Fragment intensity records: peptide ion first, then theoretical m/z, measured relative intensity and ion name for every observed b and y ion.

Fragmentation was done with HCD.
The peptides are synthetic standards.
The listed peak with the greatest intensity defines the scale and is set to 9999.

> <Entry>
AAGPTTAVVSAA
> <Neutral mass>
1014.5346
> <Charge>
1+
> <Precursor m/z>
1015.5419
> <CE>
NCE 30
m/z (Th)	I(rel)	ion
297.156	1300	b4
398.203	1899	b5
499.251	5400	b6
570.288	6801	b7
669.357	9999	b8
768.425	3601	b9
855.457	1000	b10
873.468	700	y10
926.494	700	b11
END

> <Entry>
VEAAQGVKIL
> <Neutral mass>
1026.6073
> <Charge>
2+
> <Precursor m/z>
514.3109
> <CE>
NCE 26
m/z (Th)	I(rel)	ion
132.102	1600	y1
229.118	7900	b2
245.186	1300	y2
300.155	3100	b3
329.218	500	y6^2+
371.193	1000	b4
373.281	2099	y3
392.222	700	b8^2+
400.255	600	y8^2+
448.764	1100	b9^2+
472.349	300	y4
499.251	800	b5
529.371	2300	y5
556.273	400	b6
655.341	2500	b7
657.429	1800	y6
728.466	2600	y7
783.436	1700	b8
799.504	9999	y8
896.520	1999	b9
928.546	2199	y9
END

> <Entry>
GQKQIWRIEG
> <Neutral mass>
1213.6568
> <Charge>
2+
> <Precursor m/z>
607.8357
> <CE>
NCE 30
m/z (Th)	I(rel)	ion
186.087	3000	b2
314.182	900	b3
442.241	2700	b4
449.256	1500	b7^2+
474.267	2099	y4
505.798	600	b8^2+
515.296	5600	y8^2+
555.325	1100	b5
570.320	3000	b9^2+
660.346	6000	y5
773.430	6699	y6
901.489	9999	y7
1029.584	3601	y8
END

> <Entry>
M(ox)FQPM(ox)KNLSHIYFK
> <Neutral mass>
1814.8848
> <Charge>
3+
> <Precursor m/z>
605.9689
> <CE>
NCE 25
m/z (Th)	I(rel)	ion
147.113	1875	y1
294.181	625	y2
295.111	1875	b2
354.197	625	y5^2+
423.170	3125	b3
455.202	625	b7^2+
457.245	1250	y3
623.789	625	b10^2+
680.331	625	b11^2+
697.368	9999	y11^2+
707.388	1250	y5
761.398	1250	y12^2+
761.863	625	b12^2+
794.420	2500	y6
834.932	1250	y13^2+
835.397	625	b13^2+
END

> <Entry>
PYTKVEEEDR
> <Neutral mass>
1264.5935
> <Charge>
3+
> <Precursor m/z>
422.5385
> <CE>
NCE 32
m/z (Th)	I(rel)	ion
175.119	3100	y1
245.637	100	b4^2+
261.123	1000	b2
290.146	2400	y2
295.171	300	b5^2+
359.692	100	b6^2+
362.171	900	b3
419.188	2099	y3
452.722	3798	y7^2+
490.266	300	b4
503.246	2800	y8^2+
548.231	4299	y4
584.778	2800	y9^2+
677.274	8100	y5
776.342	9999	y6
904.437	2700	y7
1005.485	600	y8
END

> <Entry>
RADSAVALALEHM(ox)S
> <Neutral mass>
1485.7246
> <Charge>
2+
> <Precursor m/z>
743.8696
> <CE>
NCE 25
m/z (Th)	I(rel)	ion
228.146	200	b2
253.085	1500	y2
343.172	2099	b3
390.144	4699	y3
392.719	300	b8^2+
428.238	800	b9^2+
430.204	200	b4
484.780	600	b10^2+
501.242	200	b5
519.187	1600	y4
549.301	300	b11^2+
600.310	1200	b6
617.831	7900	b12^2+
632.271	1300	y5
671.347	1200	b7
691.348	9999	b13^2+
703.308	1999	y6
784.431	2099	b8
816.392	500	y7
855.468	1800	b9
887.429	700	y8
968.552	1700	b10
1097.595	4199	b11
1144.567	600	y11
1234.654	600	b12
END

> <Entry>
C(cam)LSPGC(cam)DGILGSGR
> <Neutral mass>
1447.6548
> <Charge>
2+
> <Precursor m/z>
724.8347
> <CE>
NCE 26
m/z (Th)	I(rel)	ion
175.119	200	y1
232.140	200	y2
274.122	4099	b2
319.172	100	y3
361.154	5898	b3
376.194	1300	y4
489.278	1100	y5
544.761	6801	y11^2+
588.277	5097	y12^2+
644.819	100	y13^2+
659.383	1200	y7
774.410	700	y8
934.441	500	y9
960.391	100	b9
991.463	900	y10
1073.475	200	b10
1088.515	9999	y11
1175.547	5200	y12
END

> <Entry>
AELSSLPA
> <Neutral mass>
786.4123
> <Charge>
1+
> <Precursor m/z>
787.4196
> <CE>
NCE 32
m/z (Th)	I(rel)	ion
187.108	9999	y2
201.087	7001	b2
300.192	1300	y3
314.171	8598	b3
401.203	1999	b4
488.235	3000	b5
601.319	700	b6
END

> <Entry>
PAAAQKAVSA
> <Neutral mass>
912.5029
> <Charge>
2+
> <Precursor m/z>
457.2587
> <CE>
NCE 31
m/z (Th)	I(rel)	ion
169.097	9999	b2
177.087	5600	y2
240.134	6000	b3
276.155	400	y3
284.166	500	b6^2+
311.171	3501	b4
319.685	2700	b7^2+
369.219	1500	b8^2+
412.735	600	b9^2+
439.230	2500	b5
475.287	1999	y5
567.325	1800	b6
603.346	1200	y6
638.362	2900	b7
674.383	1800	y7
737.430	1600	b8
745.420	3999	y8
816.457	3300	y9
END